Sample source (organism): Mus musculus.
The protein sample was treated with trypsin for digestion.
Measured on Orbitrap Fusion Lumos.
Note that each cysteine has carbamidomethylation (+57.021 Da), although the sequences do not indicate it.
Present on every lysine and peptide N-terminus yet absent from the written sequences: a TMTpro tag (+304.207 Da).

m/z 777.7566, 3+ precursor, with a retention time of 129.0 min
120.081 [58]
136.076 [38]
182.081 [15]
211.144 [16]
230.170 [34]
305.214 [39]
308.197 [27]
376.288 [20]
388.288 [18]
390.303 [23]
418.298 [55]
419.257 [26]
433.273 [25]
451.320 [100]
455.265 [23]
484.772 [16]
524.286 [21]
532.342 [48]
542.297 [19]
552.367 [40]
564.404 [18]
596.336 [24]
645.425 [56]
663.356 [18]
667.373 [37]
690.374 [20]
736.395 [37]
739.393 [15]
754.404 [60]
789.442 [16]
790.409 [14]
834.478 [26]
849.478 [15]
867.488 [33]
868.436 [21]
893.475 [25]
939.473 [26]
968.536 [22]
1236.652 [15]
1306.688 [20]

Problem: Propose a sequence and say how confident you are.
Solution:
1. QYASLTGTQALPPLFSLGY (confidence 99%)

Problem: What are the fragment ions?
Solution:
120.081,imm. F
136.076,imm. Y
182.081,y1
305.214,cleaved tag
308.197,internal LPP
433.273,b1
455.265,internal PPLF
542.297,internal PPLFS
596.336,b2
667.373,b3
736.395,b4-18
754.404,b4
849.478,b5-18
867.488,b5
893.475,y8
968.536,b6
1236.652,b9-18

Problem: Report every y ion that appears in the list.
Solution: y1 and y8.

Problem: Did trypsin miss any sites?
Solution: None were missed.